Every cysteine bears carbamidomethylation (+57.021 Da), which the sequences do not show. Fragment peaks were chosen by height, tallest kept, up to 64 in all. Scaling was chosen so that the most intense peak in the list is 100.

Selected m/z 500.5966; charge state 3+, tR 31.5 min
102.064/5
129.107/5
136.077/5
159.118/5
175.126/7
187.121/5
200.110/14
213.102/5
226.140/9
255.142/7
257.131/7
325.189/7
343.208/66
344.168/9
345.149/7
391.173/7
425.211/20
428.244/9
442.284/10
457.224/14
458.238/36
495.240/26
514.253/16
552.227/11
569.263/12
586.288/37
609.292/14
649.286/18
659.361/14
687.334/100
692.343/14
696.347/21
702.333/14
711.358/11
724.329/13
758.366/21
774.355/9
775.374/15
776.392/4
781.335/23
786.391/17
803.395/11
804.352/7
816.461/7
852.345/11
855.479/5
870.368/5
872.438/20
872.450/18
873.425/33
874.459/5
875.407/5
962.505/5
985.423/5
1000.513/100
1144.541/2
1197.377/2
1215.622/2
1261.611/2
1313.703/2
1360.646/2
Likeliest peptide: AQGSVALSVTQDPAR
Confidence: high, 99%
Explained intensity: 42%
Fragment assignments: 343.208 y3; 458.238 y4; 586.288 y5; 687.334 y6; 786.391 y7; 873.425 y8; 200.110 b2; 257.131 b3; 344.168 b4; 514.253 b6; 569.263 y5-NH3; 425.211 b5-H2O; 696.347 b8-H2O

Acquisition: The digestion used trypsin.